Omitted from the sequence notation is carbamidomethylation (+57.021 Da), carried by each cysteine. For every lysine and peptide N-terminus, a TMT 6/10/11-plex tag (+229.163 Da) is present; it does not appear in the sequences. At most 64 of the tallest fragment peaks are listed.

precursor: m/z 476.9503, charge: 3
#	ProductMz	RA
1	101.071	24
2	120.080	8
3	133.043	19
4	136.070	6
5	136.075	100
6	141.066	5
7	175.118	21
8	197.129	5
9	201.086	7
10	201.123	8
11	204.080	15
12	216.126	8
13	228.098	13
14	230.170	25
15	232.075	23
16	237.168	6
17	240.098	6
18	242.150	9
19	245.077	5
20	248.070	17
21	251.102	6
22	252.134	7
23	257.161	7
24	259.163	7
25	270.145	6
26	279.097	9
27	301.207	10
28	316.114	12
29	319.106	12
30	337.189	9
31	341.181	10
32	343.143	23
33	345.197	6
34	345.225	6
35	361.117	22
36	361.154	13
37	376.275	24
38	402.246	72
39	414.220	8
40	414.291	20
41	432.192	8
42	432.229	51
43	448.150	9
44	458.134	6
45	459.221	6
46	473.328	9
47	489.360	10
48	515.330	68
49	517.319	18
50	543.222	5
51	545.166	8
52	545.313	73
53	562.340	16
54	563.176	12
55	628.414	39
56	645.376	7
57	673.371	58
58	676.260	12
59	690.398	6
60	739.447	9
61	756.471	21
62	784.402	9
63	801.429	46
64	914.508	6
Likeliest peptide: DSLQQLLGAVR (99%)
Modifications: only the fixed ones
Molecular formula: C59[13C]4H110N17[15N]O19
Theoretical neutral mass: 1427.8299 Da
Share of listed intensity explained: 52%
Backbone bonds with an ion: 9 of 10
Protein: Sepiapterin reductase (SPR, A0ABI7XKL8)
Protein's organism: Felis catus
Residues the ladder does not order: A9-V10
Annotation: 545.313: b3, 402.246: y4, 515.330: y5, 673.371: b4, 432.229: b2, 801.429: b5, 628.414: y6, 230.170: whole tag, 101.071: immonium Q, 175.118: y1, 756.471: y7, 517.319: a3, 242.150: int(LQ), 784.402: b5-NH3, 739.447: y7-NH3, 201.123: int(SL), 414.220: b2-H2O, 257.161: y2-NH3, 645.376: a4, 345.197: b1, 914.508: b6, 345.225: y3

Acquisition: Source organism: Felis catus. The sample: material: kidney medulla. The digesting enzyme was trypsin. Instrument for these spectra: Orbitrap Fusion Lumos.